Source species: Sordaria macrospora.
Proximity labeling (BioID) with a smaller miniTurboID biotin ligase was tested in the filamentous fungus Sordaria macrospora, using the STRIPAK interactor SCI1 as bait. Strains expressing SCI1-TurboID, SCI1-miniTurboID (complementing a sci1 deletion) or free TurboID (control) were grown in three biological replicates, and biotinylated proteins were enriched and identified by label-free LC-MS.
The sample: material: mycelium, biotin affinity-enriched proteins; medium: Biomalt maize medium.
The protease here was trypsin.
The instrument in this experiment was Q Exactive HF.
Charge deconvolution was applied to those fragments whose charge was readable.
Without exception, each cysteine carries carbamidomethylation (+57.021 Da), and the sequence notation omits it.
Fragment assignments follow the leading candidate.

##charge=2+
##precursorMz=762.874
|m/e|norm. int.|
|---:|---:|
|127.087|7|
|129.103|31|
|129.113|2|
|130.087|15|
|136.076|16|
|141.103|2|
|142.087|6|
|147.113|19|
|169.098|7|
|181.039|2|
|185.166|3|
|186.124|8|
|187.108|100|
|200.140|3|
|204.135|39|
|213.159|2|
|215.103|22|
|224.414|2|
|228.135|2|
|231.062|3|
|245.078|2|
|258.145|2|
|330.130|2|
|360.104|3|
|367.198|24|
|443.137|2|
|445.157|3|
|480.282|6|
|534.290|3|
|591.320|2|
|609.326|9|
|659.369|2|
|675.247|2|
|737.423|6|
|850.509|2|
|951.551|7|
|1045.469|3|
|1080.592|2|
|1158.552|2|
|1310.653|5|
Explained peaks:
- y1 +K, 147.113
- y2 +G, 204.135
- y3 +Y, 367.198
- y4 +I, 480.282
- y5 +E, 609.326
- y6 +K, 737.423
- y7 +L, 850.509
- y8 +T, 951.551
- y9 +E, 1080.592
- y11 +DD, 1310.653
- b2 +DV, 215.103
- b3 +D, 330.130
- b4 +D, 445.157
- b6 +ET, 675.247
- b9 +LKE, 1045.469
- b10 +I, 1158.552
- y1-H2O, 129.103
- y1-NH3, 130.087
- y2-H2O, 186.124
- y5-H2O, 591.320
- a2, 187.108
- DD internal, 231.062
- DE internal, 245.078
- KE internal, 258.145
- DDE internal, 360.104
- KEIY internal, 534.290
- Imm-Y, 136.076
Possible identities:
1. DVDDETLKEIYGK [very high, 99%]
Elemental formula: C66H105N15O26 | Theoretical neutral mass: 1523.7355 Da | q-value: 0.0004 | Measured neutral mass: 1523.733 Da | Termini: one end was not made by the enzyme